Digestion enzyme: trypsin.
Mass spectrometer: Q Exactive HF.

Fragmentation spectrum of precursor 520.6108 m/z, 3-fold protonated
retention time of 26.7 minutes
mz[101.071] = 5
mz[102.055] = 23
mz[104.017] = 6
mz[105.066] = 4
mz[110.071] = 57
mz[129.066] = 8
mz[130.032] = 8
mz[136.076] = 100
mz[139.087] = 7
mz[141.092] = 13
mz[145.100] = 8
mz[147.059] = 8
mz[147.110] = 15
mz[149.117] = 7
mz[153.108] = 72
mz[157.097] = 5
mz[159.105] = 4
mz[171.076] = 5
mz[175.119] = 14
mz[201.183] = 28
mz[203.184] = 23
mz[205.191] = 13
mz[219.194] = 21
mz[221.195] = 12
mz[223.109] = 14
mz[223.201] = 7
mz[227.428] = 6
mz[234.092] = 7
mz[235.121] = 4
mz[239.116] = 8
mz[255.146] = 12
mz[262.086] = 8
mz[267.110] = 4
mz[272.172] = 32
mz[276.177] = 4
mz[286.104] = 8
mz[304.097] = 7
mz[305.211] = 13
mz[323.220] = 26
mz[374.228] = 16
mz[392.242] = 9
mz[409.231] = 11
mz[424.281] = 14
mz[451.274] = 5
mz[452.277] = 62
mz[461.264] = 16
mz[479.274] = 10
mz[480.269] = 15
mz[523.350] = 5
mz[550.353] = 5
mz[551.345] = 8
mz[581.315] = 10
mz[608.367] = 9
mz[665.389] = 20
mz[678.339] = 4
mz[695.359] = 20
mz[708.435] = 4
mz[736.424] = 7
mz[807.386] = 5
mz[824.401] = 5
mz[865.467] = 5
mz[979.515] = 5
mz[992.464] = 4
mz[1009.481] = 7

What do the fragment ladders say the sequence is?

Taking the precursor at m/z 520.6108 with its charge of 3+, we get a neutral mass of 1558.811 Da.

y series, C-terminal end first, starting from the mass of water plus a proton (19.018):
y1 175.119: +156.101 = R
y2 272.172: +97.053 = P
y3 409.231: +137.059 = H
y4 480.269: +71.038 = A
y5 581.315: +101.046 = T
y6 695.359: +114.044 = N
y7 824.401: +129.042 = E
y(n) 1009.481: +185.080 = a gap, perhaps A + N, or G + Q
End of the y ladder to MH+: 550.34 = a gap, perhaps F + V, after taking off the terminal +304.21

b series | from N-terminus | start H+ (1.007):
b1 452.277: +451.270 = F with the terminal +304.21
b2 551.345: +99.068 = V
b3 608.367: +57.022 = G
b4 665.389: +57.022 = G
b5 736.424: +71.035 = A
b6 865.467: +129.043 = E
b7 979.515: +114.048 = N

Assigned peptide [+304.2054]-FVGGAENTAHPR, theoretical mass 1558.816 Da.

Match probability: 99%
Peak annotations: immonium E at 102.06 | immonium H at 110.07 | y(1) at 175.12 | y(2)-17 at 255.15 | y(2) at 272.17 | cleaved tag at 305.21 | y(3) at 409.23 | a(1) at 424.28 | b(1) at 452.28 | y(4) at 480.27 | a(2) at 523.35 | b(2) at 551.35 | y(5) at 581.32 | b(3) at 608.37 | b(4) at 665.39 | y(6)-17 at 678.34 | y(6) at 695.36 | a(5) at 708.44 | b(5) at 736.42 | y(7)-17 at 807.39 | y(7) at 824.40 | b(6) at 865.47 | b(7) at 979.52 | y(10)-17 at 992.46 | y(10) at 1009.48